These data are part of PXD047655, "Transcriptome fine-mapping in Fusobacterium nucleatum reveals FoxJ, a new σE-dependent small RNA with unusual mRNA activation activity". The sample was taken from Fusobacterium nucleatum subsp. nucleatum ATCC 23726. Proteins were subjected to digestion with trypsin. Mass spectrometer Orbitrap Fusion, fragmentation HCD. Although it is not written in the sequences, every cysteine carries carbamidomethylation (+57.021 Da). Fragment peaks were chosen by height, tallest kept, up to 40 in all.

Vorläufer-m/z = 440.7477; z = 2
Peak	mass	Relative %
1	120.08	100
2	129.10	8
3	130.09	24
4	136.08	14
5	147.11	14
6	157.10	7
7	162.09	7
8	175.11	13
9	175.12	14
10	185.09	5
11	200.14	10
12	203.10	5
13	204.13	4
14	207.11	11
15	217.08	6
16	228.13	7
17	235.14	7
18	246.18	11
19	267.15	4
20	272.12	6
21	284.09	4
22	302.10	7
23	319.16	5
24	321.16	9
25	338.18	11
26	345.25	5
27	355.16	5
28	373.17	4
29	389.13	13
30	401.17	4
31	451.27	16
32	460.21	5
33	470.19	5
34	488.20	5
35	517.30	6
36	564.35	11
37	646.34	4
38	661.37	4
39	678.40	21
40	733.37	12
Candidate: TTNIIYR (prob. 99%)
Mods: none
Precursor mass error: -0.6 ppm
Source protein: Autotransporter domain-containing protein (HMPREF0397_1414, D5RDX9)
Species: Fusobacterium nucleatum
Measured neutral mass: 879.481 Da
Order taken from the database: none
Assigned peaks:
ion	m/z
y5	678.40
y3	451.27
y1	175.12
Imm-Y	136.08
a2	175.11
y2	338.18
y4	564.35
y2-NH3	321.16
b2	203.10
b2-H2O	185.09
y5-NH3	661.37